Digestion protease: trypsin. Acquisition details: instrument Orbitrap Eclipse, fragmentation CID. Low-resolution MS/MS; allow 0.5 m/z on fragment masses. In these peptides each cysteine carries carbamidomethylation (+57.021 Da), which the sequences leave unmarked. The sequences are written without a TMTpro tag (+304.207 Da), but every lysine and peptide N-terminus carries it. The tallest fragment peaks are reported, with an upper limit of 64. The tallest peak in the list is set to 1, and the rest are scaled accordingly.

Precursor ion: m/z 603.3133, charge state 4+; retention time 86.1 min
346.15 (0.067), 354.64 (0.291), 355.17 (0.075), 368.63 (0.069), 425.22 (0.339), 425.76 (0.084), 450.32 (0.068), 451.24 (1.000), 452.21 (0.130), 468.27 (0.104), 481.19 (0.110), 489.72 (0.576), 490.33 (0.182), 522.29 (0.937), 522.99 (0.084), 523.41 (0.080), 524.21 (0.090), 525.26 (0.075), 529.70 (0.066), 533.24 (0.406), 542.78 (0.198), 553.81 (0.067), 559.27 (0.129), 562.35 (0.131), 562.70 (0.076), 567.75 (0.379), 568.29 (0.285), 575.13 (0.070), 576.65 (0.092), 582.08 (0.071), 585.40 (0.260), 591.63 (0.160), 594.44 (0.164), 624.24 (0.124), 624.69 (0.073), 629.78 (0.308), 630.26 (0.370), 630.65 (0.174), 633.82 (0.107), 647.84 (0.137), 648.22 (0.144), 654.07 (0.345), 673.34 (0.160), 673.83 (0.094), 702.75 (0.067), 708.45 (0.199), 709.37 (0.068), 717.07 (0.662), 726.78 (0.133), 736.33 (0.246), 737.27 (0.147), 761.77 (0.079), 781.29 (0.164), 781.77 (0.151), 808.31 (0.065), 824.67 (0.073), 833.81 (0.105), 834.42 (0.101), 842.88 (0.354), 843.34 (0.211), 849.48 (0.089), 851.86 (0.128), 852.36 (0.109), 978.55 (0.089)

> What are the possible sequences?
#1 YGPNLESSGGWSYWAK | confident, 99%

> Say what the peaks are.
451.24 → y1
452.21 → y1 iso1
468.27 → b1
522.29 → y2
567.75 → b8-H2O++
576.65 → b8++
630.26 → y8++
633.82 → b10++
673.34 → y9++
708.45 → y3
709.37 → y3 iso1
717.07 → y10++
726.78 → b11++
736.33 → b4
737.27 → b4 iso1
781.29 → y11++
842.88 → b13-H2O++
849.48 → b5
851.86 → b13++
978.55 → b6

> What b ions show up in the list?
b1, b4, b5, b6, b8, b10, b11 and b13.

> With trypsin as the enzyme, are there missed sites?
No missed sites.

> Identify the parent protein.
Flagellar hook-length control protein FliK (KY5_7610, A0A291QM47), residues 141 to 156.

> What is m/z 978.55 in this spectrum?
mz=978.55; ion=b6; description=the first 6 residues (YGPNLE), charge 1+